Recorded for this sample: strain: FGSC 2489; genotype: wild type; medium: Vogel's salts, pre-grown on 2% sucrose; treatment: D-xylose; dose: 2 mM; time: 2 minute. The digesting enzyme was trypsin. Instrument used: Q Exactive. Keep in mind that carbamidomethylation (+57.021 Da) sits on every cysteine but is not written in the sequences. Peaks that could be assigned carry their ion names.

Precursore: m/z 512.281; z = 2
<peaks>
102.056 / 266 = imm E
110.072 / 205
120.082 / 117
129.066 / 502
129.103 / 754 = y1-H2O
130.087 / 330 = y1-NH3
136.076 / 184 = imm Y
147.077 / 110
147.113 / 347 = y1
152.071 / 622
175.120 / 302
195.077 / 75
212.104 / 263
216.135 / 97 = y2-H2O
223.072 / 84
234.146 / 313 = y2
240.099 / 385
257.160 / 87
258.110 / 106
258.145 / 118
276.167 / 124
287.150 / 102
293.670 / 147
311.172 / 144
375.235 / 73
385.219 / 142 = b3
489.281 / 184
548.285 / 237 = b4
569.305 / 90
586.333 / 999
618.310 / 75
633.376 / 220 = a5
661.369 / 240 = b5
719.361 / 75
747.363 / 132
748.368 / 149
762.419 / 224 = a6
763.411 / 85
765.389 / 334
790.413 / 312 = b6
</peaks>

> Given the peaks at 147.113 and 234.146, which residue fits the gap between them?
The gap equals 87.033 and corresponds to serine (S), which has a residue mass of 87.032.

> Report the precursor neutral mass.
1022.547 Da, i.e. (m/z − 1.00728) × 2.

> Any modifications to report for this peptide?
The answer is no.

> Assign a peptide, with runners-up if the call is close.
- RVEYLESK [0.90]

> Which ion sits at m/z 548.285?
Ion: b4. m/z: 548.285. Corresponds to the first 4 residues (RVEY), charge 1+.